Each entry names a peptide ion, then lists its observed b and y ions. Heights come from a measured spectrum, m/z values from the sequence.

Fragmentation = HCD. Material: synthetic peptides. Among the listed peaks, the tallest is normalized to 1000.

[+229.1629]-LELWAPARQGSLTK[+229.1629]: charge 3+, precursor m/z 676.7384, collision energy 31
843.48/1000 "y13++"
842.50/800 "b5"
778.96/660 "y12++"
472.30/520 "b2"
343.25/410 "b1"
585.38/400 "b3"
722.42/380 "y11++"
771.46/380 "b4"
583.85/340 "b8++"
593.86/340 "y9++"
734.46/340 "y5"
629.38/310 "y10++"
477.32/280 "y2"
862.52/260 "y6"
376.28/220 "y1"
590.41/120 "y3"
826.97/100 "b13++"
647.88/70 "b9++"
1010.59/70 "b7"
719.90/50 "b11++"
939.55/50 "b6"
1186.71/50 "y9"
431.76/30 "y6++"
776.45/30 "b12++"

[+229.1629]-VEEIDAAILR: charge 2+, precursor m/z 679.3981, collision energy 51
175.12/1000 "y1"
815.43/950 "b5"
587.32/640 "b3"
458.28/560 "b2"
329.24/380 "b1"
543.36/310 "y5"
886.47/150 "b6"
700.41/140 "b4"
288.20/120 "y2"
658.39/50 "y6"
401.29/30 "y3"
472.32/30 "y4"
771.47/20 "y7"
900.51/20 "y8"
957.51/20 "b7"

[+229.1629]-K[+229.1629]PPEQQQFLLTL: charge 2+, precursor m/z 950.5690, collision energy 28
777.96/1000 "b9++"
834.50/890 "b10++"
721.41/550 "b8++"
885.02/410 "b11++"
587.43/300 "b1"
647.88/200 "b7++"
1313.71/90 "y11"
583.85/40 "b6++"
233.15/30 "y2"
1294.75/30 "b7"
910.58/20 "b4"
1038.63/20 "b5"
1166.69/20 "b6"
1441.82/20 "b8"
346.23/10 "y3"
1554.90/10 "b9"

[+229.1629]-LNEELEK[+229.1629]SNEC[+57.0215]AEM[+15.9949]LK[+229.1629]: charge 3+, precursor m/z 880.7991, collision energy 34
376.28/1000 "y1"
343.25/720 "b1"
822.95/620 "b10++"
1003.00/530 "b13++"
657.89/500 "b7++"
489.36/480 "y2"
715.38/450 "b4"
902.96/370 "b11++"
957.51/360 "b6"
758.42/350 "b9++"
586.34/340 "b3"
828.47/300 "b5"
457.30/290 "b2"
938.48/240 "b12++"
636.40/160 "y3"
842.44/130 "y10++"
1133.06/80 "b15++"
765.44/70 "y4"
1149.57/70 "y15++"
906.97/50 "y11++"
963.51/50 "y12++"
1028.03/50 "y13++"

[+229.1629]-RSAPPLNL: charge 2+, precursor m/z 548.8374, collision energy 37
369.73/1000 "b5++"
483.29/680 "b7++"
321.20/610 "b4++"
426.27/480 "b6++"
553.33/220 "y5"
544.34/180 "b3"
851.53/170 "b6"
246.14/150 "y2"
456.28/70 "y4"
132.10/60 "y1"
473.30/60 "b2"
624.37/60 "y6"
386.27/50 "b1"
965.57/40 "b7"
641.39/30 "b4"
738.45/20 "b5"

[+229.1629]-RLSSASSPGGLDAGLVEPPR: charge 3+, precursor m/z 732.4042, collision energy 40
369.22/1000 "y3"
679.37/490 "b12++"
838.48/490 "y8"
767.44/380 "y7"
953.51/380 "y9"
565.31/330 "b10++"
175.12/280 "y1"
536.80/230 "b9++"
1180.63/220 "y12"
918.52/210 "b7"
597.34/200 "y5"
743.40/200 "b14++"
1129.62/190 "b10"
459.76/170 "b7++"
416.25/130 "b6++"
1277.68/130 "y13"
498.27/110 "y4"
710.42/110 "y6"
714.89/110 "b13++"
831.49/110 "b6"
1123.61/100 "y11"
272.17/80 "y2"
386.27/70 "b1"
621.85/70 "b11++"
744.46/60 "b5"
1357.73/60 "b12"
1066.59/50 "y10"
1072.59/50 "b9"
1485.79/50 "b14"
337.21/40 "b4++"
372.73/40 "b5++"
673.42/40 "b4"
799.94/40 "b15++"
508.29/30 "b8++"
193.64/20 "b1++"
639.35/20 "y13++"
1242.70/20 "b11"
499.36/10 "b2"
849.47/10 "b16++"
1364.72/10 "y14"
1451.75/10 "y15"

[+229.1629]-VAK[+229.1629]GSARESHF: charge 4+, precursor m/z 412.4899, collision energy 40
166.09/1000 "y1"
329.24/500 "b1"
451.30/500 "b5++"
448.94/430 "b9+++"
376.91/410 "b7+++"
407.78/380 "b4++"
486.82/330 "b6++"
379.27/290 "b3++"
400.28/200 "b2"
419.93/200 "b8+++"
303.15/150 "y2"
672.90/120 "b9++"
890.41/80 "y8"
659.86/60 "y10++"
390.18/40 "y3"
624.34/40 "y9++"

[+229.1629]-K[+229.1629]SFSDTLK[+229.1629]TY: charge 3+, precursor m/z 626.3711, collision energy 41
512.30/1000 "b5++"
562.82/320 "b6++"
1023.59/250 "b5"
640.39/240 "y3"
854.52/170 "y5"
619.36/120 "b7++"
587.43/110 "b1"
1124.64/110 "b6"
337.73/100 "b2++"
753.47/100 "y4"
294.22/80 "b1++"
411.27/80 "b3++"
1237.72/80 "b7"
1056.58/70 "y7"
1290.68/70 "y9"
182.08/60 "y1"
454.78/60 "b4++"
674.46/50 "b2"
969.55/50 "y6"
283.13/30 "y2"
821.53/30 "b3"
908.56/30 "b4"
1203.65/20 "y8"
485.28/10 "y6++"

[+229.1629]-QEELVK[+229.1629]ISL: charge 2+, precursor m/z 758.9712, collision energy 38
593.37/1000 "b6++"
358.23/600 "b1"
616.31/490 "b3"
649.91/470 "b7++"
729.40/460 "b4"
487.27/400 "b2"
828.47/400 "b5"
689.48/330 "y4"
693.42/260 "b8++"
788.54/160 "y5"
1159.71/120 "y8"
901.63/110 "y6"
219.13/30 "y2"
580.36/20 "y8++"
1185.72/10 "b6"